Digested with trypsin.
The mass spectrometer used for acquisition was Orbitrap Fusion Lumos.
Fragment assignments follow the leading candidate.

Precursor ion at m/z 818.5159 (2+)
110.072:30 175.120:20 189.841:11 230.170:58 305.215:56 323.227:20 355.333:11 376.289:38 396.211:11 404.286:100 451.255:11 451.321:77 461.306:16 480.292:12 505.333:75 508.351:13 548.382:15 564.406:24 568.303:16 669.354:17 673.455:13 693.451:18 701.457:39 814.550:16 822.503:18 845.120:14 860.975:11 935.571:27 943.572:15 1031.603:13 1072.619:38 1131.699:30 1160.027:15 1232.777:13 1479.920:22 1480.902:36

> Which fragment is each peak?
y1 +K(tmtpro) 451.321; y2 +I 564.406; y3 +E 693.451; y4 +E 822.503; y5 +L 935.571; y7 +PV 1131.699; b1 +(tmtpro)-V 404.286; b2 +T 505.333; b4 +PV 701.457; b5 +L 814.550; b6 +E 943.572; b7 +E 1072.619; a1 376.289; a4 673.455; internal PVLEE 568.303; whole tag 305.215

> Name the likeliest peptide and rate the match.
(tmtpro)-VTPVLEEIK(tmtpro)
Assignment confidence: 99%

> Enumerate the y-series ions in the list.
y1, y2, y3, y4, y5 and y7.

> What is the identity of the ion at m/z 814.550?
The peak at m/z 814.550 is assigned to b5, which represents the first 5 residues (VTPVL), charge 1+.